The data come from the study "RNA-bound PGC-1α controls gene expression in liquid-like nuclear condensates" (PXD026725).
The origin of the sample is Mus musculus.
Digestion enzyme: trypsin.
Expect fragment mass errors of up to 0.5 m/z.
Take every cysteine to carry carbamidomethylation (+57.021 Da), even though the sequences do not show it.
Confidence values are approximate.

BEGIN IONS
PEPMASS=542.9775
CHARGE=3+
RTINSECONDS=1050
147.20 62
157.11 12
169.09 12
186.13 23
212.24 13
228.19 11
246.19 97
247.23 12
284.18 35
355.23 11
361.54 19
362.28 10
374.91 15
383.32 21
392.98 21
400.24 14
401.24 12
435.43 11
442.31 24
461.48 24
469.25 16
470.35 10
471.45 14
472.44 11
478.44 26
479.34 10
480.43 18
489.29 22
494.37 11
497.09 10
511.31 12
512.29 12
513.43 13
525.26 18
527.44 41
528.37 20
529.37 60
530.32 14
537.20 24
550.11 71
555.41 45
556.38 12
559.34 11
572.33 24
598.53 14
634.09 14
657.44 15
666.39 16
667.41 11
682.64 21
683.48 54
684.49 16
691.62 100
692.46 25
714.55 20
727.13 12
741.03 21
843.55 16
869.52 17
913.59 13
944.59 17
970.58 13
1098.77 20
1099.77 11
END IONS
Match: RPTSIKTEGKPADVK
Confidence in the match: 0.99
PTMs: none | Elemental formula: C70H123N21O23 | Calculated mass: 1625.9101 Da | Intensity explained: 57% | Bond coverage: 12 of 14 | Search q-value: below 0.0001 | Species: Mus musculus | Observed mass: 1625.911 Da | Residues the ladder does not order: R1-T3
Labelled peaks: 147.20 (y1), 246.19 (y2), 529.37 (y5), 657.44 (y6), 714.55 (y7), 843.55 (y8), 944.59 (y9), 355.23 (b3), 442.31 (b4), 555.41 (b5), 683.48 (b6), 392.98 (b7++), 913.59 (b8), 970.58 (b9), 1098.77 (b10), 550.11 (b10++), 598.53 (b11++), 634.09 (b12++), 691.62 (b13++), 741.03 (b14++), 682.64 (b13-H2O++), 527.44 (a5), 530.32 (y5 M+1), 556.38 (b5 M+1), 684.49 (b6 M+1), 1099.77 (b10 M+1)